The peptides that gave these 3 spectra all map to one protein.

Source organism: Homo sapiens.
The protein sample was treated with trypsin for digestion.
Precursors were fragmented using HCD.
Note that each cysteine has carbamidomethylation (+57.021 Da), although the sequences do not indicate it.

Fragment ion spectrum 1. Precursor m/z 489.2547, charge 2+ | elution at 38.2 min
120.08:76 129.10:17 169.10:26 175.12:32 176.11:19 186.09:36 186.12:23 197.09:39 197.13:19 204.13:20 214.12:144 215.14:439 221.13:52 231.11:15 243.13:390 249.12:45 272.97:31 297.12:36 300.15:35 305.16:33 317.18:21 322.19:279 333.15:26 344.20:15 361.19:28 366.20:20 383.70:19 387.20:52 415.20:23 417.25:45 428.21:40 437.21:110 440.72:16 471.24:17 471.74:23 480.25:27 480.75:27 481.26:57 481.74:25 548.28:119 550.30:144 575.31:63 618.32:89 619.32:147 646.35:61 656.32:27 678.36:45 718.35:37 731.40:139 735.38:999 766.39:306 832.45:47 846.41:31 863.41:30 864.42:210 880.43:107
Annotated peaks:
175.12,y1 +R
322.19,y2 +F
437.21,y3 +D
550.30,y4 +L
678.36,y5 +Q
735.38,y6 +G
864.42,y7 +Q[Deamidated]
243.13,b2 +LQ[Deamidated]
300.15,b3 +G
428.21,b4 +Q
656.32,b6 +LD
305.16,y2-NH3
718.35,y6-NH3
846.41,y7-H2O
215.14,a2
480.25,parent-H2O^2+
480.75,parent-NH3^2+
186.09,internal-GQ
120.08,immonium F
Best match: LQ[Deamidated]GQLDFR, probability 99%

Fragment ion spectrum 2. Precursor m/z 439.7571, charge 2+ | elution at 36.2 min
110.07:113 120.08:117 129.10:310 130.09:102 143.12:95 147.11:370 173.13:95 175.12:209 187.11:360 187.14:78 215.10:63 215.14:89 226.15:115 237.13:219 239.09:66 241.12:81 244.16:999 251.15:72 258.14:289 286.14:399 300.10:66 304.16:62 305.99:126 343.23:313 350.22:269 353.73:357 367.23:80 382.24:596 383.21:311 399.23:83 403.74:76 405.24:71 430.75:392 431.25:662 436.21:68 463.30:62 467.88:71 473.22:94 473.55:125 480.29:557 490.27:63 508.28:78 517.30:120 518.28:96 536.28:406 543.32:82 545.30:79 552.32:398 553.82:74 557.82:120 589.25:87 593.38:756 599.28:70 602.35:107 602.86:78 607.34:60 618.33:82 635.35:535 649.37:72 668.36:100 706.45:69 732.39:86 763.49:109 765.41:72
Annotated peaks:
147.11,y1 +K
244.16,y2 +P
343.23,y3 +V
480.29,y4 +H
593.38,y5 +I
706.45,y6 +L
353.73,y6^2+
763.49,y7 +G
382.24,y7^2+
286.14,b3 +N[Deamidated]GL
399.23,b4 +I
536.28,b5 +H
635.35,b6 +V
732.39,b7 +P
129.10,y1-H2O
130.09,y1-NH3
226.15,y2-H2O
518.28,b5-H2O
618.33,b6-NH3
258.14,a3
430.75,parent-H2O^2+
431.25,parent-NH3^2+
237.13,internal-HV
251.15,internal-IH
350.22,internal-IHV
463.30,internal-LIHV
110.07,immonium H
Best match: N[Deamidated]GLIHVPK, probability 99%

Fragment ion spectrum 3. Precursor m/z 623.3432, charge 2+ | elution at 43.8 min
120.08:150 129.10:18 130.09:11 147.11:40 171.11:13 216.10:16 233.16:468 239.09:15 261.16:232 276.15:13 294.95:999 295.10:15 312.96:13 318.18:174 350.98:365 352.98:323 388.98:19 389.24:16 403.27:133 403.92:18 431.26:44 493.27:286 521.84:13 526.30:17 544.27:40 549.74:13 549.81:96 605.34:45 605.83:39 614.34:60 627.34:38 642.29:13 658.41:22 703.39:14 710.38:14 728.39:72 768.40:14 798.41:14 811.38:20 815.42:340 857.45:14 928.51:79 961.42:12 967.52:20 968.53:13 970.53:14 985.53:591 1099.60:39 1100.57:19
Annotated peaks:
147.11,y1 +K
276.15,y2 +E
389.24,y3 +L
526.30,y4 +H
627.34,y5 +T
728.39,y6 +T
815.42,y7 +S
928.51,y8 +L
985.53,y9 +G
493.27,y9^2+
549.81,y10^2+ +L
261.16,b2 +FL
318.18,b3 +G
431.26,b4 +L
857.45,b8
970.53,b9 +L
129.10,y1-H2O
130.09,y1-NH3
710.38,y6-H2O
967.52,y9-H2O
233.16,a2
403.27,a4
614.34,parent-H2O^2+
171.11,internal-LG
120.08,immonium F
Best match: FLGLSTTHLEK, probability 99%

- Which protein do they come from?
  Toll-like receptor 1 (TLR1, Q15399).

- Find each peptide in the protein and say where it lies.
  NGLIHVPK (34-41), FLGLSTTHLEK (143-153), LQGQLDFR (283-290).

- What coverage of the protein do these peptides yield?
  3% coverage, from 27 of 786 residues.